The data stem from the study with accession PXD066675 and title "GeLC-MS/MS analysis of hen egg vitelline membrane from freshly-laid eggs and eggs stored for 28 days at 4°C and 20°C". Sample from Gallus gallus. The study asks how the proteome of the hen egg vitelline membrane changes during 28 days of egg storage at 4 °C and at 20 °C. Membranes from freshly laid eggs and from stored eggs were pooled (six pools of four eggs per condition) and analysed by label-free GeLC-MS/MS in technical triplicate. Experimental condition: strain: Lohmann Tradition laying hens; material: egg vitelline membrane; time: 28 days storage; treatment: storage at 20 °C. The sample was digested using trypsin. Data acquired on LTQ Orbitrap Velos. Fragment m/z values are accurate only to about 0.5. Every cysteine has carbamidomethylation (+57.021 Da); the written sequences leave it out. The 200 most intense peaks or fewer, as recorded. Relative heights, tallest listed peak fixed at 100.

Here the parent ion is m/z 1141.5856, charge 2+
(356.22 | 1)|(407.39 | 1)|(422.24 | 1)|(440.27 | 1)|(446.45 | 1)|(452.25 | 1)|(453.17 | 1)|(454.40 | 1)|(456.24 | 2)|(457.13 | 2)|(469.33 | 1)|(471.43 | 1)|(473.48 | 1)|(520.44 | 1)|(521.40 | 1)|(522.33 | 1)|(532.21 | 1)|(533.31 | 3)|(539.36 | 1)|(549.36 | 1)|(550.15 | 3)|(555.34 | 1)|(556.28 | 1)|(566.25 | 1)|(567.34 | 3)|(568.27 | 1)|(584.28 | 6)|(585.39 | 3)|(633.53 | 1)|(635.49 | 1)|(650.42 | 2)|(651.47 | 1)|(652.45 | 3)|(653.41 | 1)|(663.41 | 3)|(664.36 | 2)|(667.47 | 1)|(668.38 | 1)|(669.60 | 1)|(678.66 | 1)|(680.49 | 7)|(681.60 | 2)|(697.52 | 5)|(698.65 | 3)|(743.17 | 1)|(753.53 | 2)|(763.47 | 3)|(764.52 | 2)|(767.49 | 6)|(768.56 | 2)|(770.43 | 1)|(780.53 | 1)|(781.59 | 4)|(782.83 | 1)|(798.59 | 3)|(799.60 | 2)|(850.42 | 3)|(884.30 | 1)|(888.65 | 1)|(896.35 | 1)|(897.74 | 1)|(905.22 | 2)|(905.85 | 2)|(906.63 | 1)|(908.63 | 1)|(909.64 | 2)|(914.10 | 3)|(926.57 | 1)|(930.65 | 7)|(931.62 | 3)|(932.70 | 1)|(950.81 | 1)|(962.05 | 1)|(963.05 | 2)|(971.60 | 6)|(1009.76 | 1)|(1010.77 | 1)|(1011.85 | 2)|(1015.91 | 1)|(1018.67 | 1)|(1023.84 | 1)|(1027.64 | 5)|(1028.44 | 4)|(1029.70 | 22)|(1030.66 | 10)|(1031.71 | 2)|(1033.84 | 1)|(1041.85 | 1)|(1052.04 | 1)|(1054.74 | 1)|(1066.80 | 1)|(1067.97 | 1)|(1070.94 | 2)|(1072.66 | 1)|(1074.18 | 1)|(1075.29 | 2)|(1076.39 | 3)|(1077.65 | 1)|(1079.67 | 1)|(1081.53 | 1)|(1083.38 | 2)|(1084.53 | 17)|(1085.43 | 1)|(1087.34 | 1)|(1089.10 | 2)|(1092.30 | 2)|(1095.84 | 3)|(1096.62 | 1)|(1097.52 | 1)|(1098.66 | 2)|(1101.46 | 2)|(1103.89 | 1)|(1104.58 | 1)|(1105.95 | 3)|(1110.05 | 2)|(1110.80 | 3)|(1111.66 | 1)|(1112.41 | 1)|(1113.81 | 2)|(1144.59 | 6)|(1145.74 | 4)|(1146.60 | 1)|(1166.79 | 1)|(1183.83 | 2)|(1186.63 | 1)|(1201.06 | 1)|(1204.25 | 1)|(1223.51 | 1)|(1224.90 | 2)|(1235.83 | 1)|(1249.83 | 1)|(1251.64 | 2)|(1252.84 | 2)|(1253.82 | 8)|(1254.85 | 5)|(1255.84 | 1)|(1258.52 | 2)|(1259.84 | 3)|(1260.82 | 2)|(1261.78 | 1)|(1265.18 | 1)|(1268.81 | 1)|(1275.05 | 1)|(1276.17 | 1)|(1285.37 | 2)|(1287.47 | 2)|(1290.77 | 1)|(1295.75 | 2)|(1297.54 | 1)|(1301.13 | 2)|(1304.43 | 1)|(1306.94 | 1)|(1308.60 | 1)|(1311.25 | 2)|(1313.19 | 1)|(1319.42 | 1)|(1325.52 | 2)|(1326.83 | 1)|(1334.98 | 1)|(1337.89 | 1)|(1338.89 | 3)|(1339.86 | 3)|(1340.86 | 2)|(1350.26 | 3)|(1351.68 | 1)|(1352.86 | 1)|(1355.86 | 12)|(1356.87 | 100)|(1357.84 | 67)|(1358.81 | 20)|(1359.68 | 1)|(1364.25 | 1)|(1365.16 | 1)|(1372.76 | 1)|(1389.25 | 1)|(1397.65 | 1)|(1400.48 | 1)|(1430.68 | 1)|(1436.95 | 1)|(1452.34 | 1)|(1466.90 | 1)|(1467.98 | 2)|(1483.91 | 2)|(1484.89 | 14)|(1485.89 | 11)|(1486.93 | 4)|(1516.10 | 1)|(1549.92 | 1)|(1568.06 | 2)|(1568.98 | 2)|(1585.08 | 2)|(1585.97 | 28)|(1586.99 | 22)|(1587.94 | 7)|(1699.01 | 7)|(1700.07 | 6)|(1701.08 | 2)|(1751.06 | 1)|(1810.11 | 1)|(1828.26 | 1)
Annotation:
* 1585.97 = b(14)-NH3+
* 1586.99 = b(14)-NH3+ 13C
* 1029.70 = y(9)+
* 1084.53 = y(19)++
* 1355.86 = y(12)+
* 1030.66 = y(9)+ 13C
* 1253.82 = b(11)+
* 930.65 = y(8)+
* 767.49 = y(7)+
* 1254.85 = b(11)+ 13C
* 1027.64 = y(18)++
* 781.59 = b(7)-H2O+
* 567.34 = b(5)-H2O+
* 1110.80 = a(10)+
* 663.41 = y(6)-NH3+
* 533.31 = y(5)+
* 931.62 = y(8)+ 13C
* 585.39 = b(5)+
* 1483.91 = y(13)+
* 909.64 = b(8)-H2O+
* 768.56 = y(7)+ 13C
* 568.27 = b(5)-H2O+ 13C
Peptide: DILDQITKPNDVYSFSLASR (secure)
Modified residues: none
Calculated monoisotopic mass: 2281.1590 Da
Error: -1.0 ppm
Share of listed intensity explained: 25%
Bonds covered: 9 of 19
Measured neutral mass: 2281.157 Da
Order not fixed by the main ion series: L3-Q5, I6-T7, P9-D11, S14-F15, S16-R20